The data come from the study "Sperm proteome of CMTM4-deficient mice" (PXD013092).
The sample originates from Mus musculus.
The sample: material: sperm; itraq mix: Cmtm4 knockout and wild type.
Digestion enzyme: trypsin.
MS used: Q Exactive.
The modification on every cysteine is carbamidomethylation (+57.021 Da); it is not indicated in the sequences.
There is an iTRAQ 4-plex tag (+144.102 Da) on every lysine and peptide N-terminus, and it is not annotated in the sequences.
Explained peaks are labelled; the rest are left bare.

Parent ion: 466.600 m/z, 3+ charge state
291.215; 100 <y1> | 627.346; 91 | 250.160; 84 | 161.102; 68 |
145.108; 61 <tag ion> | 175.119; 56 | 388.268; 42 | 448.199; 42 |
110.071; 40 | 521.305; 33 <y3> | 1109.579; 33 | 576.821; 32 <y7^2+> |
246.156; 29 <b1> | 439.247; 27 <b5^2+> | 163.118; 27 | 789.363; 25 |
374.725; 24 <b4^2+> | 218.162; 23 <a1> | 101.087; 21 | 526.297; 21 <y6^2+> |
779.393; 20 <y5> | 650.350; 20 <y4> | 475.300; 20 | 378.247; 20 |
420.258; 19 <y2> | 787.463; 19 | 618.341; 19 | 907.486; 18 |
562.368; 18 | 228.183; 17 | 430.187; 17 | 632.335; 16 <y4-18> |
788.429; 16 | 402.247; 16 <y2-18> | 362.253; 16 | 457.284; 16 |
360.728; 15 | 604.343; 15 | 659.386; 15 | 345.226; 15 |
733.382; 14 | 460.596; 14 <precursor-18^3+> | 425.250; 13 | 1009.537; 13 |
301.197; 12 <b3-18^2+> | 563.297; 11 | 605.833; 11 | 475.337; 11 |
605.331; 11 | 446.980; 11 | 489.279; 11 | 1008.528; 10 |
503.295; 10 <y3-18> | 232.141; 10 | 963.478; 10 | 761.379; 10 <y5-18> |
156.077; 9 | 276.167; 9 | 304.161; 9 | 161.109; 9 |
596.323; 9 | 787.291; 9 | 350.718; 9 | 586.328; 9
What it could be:
1. TTKEETEK | 0.99
Mods: only the fixed ones
Calculated monoisotopic mass: 1396.7775 Da
Intensity explained: 33%
Backbone bonds with an ion: 7 of 7
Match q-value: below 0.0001
Source protein: Protein SPATA31F3 (Spata31f3, Q80YD3)
Protein's organism: Mus musculus
Stretches of unproven order: none